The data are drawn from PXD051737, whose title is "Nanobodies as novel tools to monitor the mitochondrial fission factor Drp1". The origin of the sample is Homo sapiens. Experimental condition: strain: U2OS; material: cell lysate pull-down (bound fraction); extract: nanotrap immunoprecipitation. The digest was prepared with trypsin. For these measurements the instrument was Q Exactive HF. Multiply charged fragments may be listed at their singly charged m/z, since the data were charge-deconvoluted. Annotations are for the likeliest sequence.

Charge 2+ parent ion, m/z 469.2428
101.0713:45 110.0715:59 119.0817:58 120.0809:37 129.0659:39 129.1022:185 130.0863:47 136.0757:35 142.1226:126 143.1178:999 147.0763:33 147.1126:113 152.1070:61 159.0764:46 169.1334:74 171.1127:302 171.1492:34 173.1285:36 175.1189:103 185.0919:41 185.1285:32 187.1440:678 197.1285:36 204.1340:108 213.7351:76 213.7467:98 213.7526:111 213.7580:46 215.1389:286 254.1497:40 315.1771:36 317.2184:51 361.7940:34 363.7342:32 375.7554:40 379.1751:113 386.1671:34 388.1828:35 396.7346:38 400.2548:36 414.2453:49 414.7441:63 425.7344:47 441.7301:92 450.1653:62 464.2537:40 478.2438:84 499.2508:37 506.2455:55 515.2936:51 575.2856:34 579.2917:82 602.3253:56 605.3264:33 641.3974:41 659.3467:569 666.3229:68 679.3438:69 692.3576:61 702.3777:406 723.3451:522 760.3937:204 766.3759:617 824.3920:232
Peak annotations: 175.1189 [y1 +R]; 379.1751 [y3 +GM(ox)]; 478.2438 [y4 +V]; 579.2917 [y5 +T]; 666.3229 [y6 +S]; 723.3451 [y7 +G]; 824.3920 [y8 +T]; 215.1389 [b2 +LT]; 315.1771 [y3-CH4SO]; 414.2453 [y4-CH4SO]; 515.2936 [y5-CH4SO]; 602.3253 [y6-CH4SO]; 659.3467 [y7-CH4SO]; 760.3937 [y8-CH4SO]; 197.1285 [b2-H2O]; 254.1497 [b3-H2O]; 187.1440 [a2]
Matches:
1) LTGSTVGM(ox)R: very strong, 99%
Modified residues: oxidation on M8; Formula: C37H68N12O14S; Error: +1.3 ppm; Backbone bonds with an ion: 7 of 8; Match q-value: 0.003; From protein: Diphosphomevalonate decarboxylase (MVD, P53602); Position in protein: 208-216; Measured neutral mass: 936.471 Da